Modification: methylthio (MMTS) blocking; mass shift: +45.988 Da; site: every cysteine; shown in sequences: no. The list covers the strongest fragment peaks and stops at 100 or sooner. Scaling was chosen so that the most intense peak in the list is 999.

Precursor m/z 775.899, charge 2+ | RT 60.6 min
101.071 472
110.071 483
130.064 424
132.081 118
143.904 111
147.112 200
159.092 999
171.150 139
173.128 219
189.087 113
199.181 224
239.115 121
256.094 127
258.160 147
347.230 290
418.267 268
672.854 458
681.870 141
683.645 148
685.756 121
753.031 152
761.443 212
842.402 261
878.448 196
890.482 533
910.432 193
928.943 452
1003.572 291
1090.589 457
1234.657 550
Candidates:
  TSQGSSLEETIASLK [99%]
Molecular formula: C64H111N17O27
Calculated monoisotopic mass: 1549.7835 Da
Backbone bonds with an ion: 9 of 14
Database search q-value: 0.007
Source protein: C-type lectin domain family 10 member A (CLEC10A, Q8IUN9)
Location: 91-105
Taxon: Homo sapiens
Cleavage: one end was not made by the enzyme
Order not fixed by the main ion series: T1-S2, G4-S5, E9-I11, S13-L14
Ion assignments:
- 101.071: immonium Q
- 147.112: y1
- 189.087: b2
- 347.230: y3
- 418.267: y4
- 672.854: y13-H2O++
- 681.870: y13++
- 761.443: y7
- 890.482: y8
- 1003.572: y9
- 1090.589: y10
- 1234.657: y12

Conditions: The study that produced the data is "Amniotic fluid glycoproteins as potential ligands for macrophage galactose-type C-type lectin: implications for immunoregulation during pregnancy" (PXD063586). This one is from Homo sapiens. Sample details: material: amniotic fluid. Protease used: trypsin. Instrument of acquisition: Orbitrap Exploris 480.